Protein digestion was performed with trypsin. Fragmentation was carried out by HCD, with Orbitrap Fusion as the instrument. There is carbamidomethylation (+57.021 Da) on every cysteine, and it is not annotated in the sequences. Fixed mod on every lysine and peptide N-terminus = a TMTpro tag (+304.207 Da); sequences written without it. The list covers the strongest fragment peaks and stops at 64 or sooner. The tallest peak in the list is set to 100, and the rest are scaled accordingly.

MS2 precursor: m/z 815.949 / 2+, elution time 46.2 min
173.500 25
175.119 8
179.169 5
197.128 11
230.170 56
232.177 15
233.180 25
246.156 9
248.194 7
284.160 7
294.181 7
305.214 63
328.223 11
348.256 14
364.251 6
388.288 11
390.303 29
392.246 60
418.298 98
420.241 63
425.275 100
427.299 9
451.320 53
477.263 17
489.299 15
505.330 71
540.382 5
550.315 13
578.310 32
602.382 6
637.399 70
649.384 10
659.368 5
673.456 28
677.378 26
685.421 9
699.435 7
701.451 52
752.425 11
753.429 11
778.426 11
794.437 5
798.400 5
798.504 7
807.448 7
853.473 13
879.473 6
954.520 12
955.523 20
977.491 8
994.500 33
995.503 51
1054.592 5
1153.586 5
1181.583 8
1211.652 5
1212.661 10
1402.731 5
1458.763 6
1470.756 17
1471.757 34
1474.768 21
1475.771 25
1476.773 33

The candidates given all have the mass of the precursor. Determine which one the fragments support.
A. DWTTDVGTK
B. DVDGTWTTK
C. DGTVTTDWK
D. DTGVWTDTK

Best fit: C
Matched b and y ions: 3 for A, 3 for B, 13 for C and 6 for D.

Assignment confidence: high, 99%
Assignments: {"451.320": "y_1", "637.399": "y_2", "752.425": "y_3", "853.473": "y_4", "954.520": "y_5", "1211.652": "y_8", "420.241": "b_1", "477.263": "b_2", "578.310": "b_3", "677.378": "b_4", "778.426": "b_5", "879.473": "b_6", "994.500": "b_7", "659.368": "b_4-H2O", "392.246": "a_1", "550.315": "a_3", "649.384": "a_4", "305.214": "intact tag"}